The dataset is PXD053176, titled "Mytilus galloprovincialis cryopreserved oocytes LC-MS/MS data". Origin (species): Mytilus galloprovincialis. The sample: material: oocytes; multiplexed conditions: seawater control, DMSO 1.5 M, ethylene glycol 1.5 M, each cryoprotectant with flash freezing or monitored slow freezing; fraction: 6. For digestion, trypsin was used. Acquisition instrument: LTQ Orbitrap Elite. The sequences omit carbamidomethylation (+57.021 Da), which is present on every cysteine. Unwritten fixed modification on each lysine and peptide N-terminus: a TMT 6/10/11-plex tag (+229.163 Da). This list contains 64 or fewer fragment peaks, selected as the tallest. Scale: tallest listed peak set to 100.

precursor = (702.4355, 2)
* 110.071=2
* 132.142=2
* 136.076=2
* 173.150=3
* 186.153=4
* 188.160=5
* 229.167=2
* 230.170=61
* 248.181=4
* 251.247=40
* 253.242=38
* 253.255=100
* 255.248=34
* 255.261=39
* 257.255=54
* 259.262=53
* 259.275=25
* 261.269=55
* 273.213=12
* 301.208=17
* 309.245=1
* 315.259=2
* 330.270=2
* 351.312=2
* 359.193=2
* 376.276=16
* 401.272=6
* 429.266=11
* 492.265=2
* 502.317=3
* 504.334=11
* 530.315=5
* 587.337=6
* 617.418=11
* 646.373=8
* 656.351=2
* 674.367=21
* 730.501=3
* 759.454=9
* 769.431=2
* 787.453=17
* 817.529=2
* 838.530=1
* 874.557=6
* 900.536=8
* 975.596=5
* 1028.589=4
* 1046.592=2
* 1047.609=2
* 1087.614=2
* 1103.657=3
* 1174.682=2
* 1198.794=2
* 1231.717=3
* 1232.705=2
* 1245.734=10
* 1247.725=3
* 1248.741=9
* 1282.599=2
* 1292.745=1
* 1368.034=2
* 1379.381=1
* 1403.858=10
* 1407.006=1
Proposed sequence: AQTGSILQK
Probability correct: 0.99
Modifications: only the fixed ones
Elemental formula: C56[13C]8H112N14[15N]2O18
Calculated mass: 1402.8550 Da
Precursor mass error: +1.1 ppm
Bonds covered: 8 of 8
Protein: Structural maintenance of chromosomes protein (MGAL_10B034073, A0A8B6DBH7)
Protein positions: 669-677
Measured neutral mass: 1402.856 Da
Interpreted peaks: 230.17 -> intact tag; 273.21 -> a1+; 301.21 -> b1+; 359.19 -> internal-TGSI; 376.28 -> y1+; 401.27 -> a2+; 429.27 -> b2+; 502.32 -> a3+; 504.33 -> y2+; 530.32 -> b3+; 587.34 -> b4+; 617.42 -> y3+; 646.37 -> a5+; 656.35 -> b5-H2O+; 674.37 -> b5+; 730.50 -> y4+; 759.45 -> a6+; 787.45 -> b6+; 817.53 -> y5+; 874.56 -> y6+; 900.54 -> b7+; 975.60 -> y7+; 1028.59 -> b8+; 1103.66 -> y8+; 1403.86 -> parent+